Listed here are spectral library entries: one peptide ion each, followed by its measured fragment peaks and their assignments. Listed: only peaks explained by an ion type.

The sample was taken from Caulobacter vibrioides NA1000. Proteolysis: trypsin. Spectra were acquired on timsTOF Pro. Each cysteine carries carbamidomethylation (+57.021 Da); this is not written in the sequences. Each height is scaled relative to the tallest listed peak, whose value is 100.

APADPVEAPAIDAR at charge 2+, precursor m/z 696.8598
(240.133,2) "b3"; (246.155,5) "y2"; (284.123,10) "PAD internal"; (312.153,1) "DPV internal";
(326.169,2) "PVE internal"; (355.161,29) "b4"; (361.182,1) "y3"; (397.206,4) "PVEA internal";
(441.198,2) "DPVE internal"; (452.217,3) "b5"; (474.266,1) "y4"; (480.245,1) "PADPV internal";
(523.286,3) "a6"; (545.302,1) "y5"; (551.283,5) "b6"; (577.294,2) "y11^2+";
(609.284,2) "PADPVE internal"; (625.333,1) "y6-NH3"; (642.357,29) "y6"; (662.312,2) "b7-H2O";
(680.322,7) "b7"; (713.394,17) "y7"; (751.362,6) "b8"; (842.436,19) "y8";
(941.505,7) "y9"; (1038.558,58) "y10"; (1147.567,3) "b12"; (1153.585,5) "y11";
(1224.621,2) "y12"; (1304.652,1) "y13-NH3"; (1321.673,21) "y13"; (1392.714,100) "prec"
Confidence: 99%

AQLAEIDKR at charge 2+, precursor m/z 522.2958
(200.102,3) "b2"; (296.160,3) "b3-NH3"; (303.212,41) "y2"; (313.187,12) "b3";
(314.169,3) "LAE internal"; (367.197,3) "b4-NH3"; (384.224,2) "b4"; (401.218,4) "y3-NH3";
(418.241,10) "y3"; (485.275,2) "a5"; (513.267,4) "b5"; (513.785,1) "prec-NH3^2+";
(531.325,24) "y4"; (642.356,5) "y5-H2O"; (660.366,52) "y5"; (714.374,7) "y6-NH3";
(731.403,100) "y6"; (741.384,2) "b7"; (827.462,3) "y7-NH3"; (844.487,99) "y7";
(972.542,7) "y8"; (1043.583,44) "prec"
Confidence: 99%